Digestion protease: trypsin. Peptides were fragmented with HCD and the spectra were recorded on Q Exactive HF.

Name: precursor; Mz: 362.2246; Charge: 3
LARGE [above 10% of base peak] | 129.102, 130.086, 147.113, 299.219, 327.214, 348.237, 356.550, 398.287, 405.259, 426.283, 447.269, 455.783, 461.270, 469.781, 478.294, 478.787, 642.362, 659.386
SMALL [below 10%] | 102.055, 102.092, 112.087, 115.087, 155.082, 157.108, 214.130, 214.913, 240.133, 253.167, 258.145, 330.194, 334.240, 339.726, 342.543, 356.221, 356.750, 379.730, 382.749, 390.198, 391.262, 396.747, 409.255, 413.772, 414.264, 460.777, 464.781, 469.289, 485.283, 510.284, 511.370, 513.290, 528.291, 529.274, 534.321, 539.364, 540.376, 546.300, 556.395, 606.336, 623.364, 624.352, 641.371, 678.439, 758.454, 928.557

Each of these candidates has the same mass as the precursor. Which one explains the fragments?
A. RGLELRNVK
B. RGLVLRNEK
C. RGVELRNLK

B
Compare the matched b and y ions: 8 for A, 16 for B and 6 for C.

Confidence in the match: 99%
What each peak is: 102.06 Imm-E, 112.09 Imm-R-17, 129.10 y1-18, 130.09 y1-17, 147.11 y1, 214.13 b2, 258.15 y2-18, 299.22 a3, 327.21 b3, 330.19 y5(2+), 339.73 b6-17(2+), 348.24 b6(2+), 356.22 prec-18(3+), 356.55 prec-17(3+), 379.73 y6(2+), 390.20 y3, 396.75 b7-17(2+), 398.29 a4, 405.26 b7(2+), 409.26 b4-17, 426.28 b4, 460.78 b8-18(2+), 461.27 b8-17(2+), 464.78 y8(2+), 469.78 b8(2+), 511.37 a5, 528.29 y4-18, 529.27 y4-17, 539.36 b5, 546.30 y4, 641.37 y5-18, 642.36 y5-17, 659.39 y5, 678.44 b6-17, 758.45 y6, 928.56 y8